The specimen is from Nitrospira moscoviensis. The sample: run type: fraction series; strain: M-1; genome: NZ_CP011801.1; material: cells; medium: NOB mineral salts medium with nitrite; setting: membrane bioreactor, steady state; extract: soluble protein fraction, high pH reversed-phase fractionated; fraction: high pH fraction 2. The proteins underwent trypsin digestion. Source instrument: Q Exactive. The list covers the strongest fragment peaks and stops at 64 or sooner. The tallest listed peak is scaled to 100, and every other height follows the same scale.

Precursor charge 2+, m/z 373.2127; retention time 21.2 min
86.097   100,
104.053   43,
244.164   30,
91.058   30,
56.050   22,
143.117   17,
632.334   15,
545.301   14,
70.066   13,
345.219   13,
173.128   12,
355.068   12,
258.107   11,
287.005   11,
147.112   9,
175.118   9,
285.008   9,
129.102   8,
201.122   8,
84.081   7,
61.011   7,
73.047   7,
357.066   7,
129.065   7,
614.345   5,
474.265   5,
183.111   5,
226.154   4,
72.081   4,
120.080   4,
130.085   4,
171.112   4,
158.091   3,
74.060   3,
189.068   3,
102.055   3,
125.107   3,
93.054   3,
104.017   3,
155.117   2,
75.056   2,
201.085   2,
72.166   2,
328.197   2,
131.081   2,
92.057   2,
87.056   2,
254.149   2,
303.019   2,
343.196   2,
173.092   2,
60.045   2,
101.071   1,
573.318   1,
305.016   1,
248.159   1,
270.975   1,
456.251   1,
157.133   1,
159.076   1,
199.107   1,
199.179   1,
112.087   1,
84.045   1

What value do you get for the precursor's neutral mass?
744.411 Da, obtained as 2 × (m/z − 1.00728).

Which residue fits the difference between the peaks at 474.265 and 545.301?
The spacing of 71.036 matches alanine (A), whose residue mass is 71.037.

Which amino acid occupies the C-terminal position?
Arginine, symbol R.

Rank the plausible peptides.
1. LSAEGLR: confident, 99%

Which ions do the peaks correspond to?
imm. S	60.045
imm. E-H2O	84.045
imm. L/I	86.097
imm. E	102.055
imm. R-NH3	112.087
SA-CO internal	131.081
GL-CO internal	143.117
y1-NH3+	158.091
SA internal	159.076
GL internal	171.112
AE-CO internal	173.092
a2+	173.128
y1+	175.118
b2-H2O+	183.111
AE internal	201.085
b2+	201.122
a3+	244.164
b3-H2O+	254.149
AEG internal	258.107
y3-NH3+	328.197
y3+	345.219
y4-H2O+	456.251
y4+	474.265
y5+	545.301
y6+	632.334

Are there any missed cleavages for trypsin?
No missed cleavages.

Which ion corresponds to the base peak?
You are looking at imm. L/I at m/z 86.097, which corresponds to the immonium ion of leucine or isoleucine.